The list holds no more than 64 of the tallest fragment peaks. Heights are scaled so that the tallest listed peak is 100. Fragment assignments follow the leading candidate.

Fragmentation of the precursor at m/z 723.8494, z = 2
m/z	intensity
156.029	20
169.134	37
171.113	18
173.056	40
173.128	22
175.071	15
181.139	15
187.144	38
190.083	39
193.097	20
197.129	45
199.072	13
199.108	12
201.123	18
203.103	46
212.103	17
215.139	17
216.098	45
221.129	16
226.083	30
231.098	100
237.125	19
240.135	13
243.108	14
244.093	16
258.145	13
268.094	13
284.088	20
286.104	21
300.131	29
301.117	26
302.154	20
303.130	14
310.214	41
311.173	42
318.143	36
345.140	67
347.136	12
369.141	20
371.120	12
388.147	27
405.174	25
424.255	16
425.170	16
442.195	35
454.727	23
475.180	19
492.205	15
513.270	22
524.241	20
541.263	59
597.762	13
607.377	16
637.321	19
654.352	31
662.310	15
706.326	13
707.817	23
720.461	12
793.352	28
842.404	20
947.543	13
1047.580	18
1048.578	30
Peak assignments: [(190.083, "y2"), (318.143, "y3"), (405.174, "y4"), (492.205, "y5"), (662.310, "y7"), (793.352, "y8"), (231.098, "b2"), (345.140, "b3"), (442.195, "b4"), (541.263, "b5"), (654.352, "b6"), (842.404, "b8"), (173.056, "y2-17"), (300.131, "y3-18"), (301.117, "y3-17"), (388.147, "y4-17"), (475.180, "y5-17"), (425.170, "b4-17"), (524.241, "b5-17"), (637.321, "b6-17"), (203.103, "a2"), (513.270, "a5"), (169.134, "PV-28 internal"), (171.113, "GL internal"), (173.128, "LS-28 internal"), (175.071, "SS internal"), (197.129, "PV internal"), (201.123, "LS internal"), (212.103, "NP internal"), (216.098, "SQ internal"), (226.083, "EN-18 internal"), (240.135, "GLS-18 internal"), (243.108, "QN internal"), (244.093, "EN internal"), (258.145, "GLS internal"), (302.154, "IMG internal"), (303.130, "SSQ internal"), (310.214, "PVI internal"), (311.173, "NPV internal"), (424.255, "NPVI internal")]
Sequence: TENPVIMGLSSQNG
Assignment confidence: high, 99%
PTMs: none
Chemical formula: C59H99N17O23S
Calculated mass: 1445.6820 Da
Error: +1.5 ppm
Backbone bonds with an ion: 11 of 13
Protein: Probable ATP-dependent RNA helicase DDX6 (DDX6, P26196)
Position in protein: 6-19
Protein's organism: Homo sapiens
Observed mass: 1445.684 Da
Cleavage: one end was not made by the enzyme
Order not shown by the fragments: T1-E2, N13-G14

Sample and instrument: organism=Homo sapiens. Protein digestion was performed with trypsin. Mass spectrometer Q Exactive Plus, fragmentation HCD.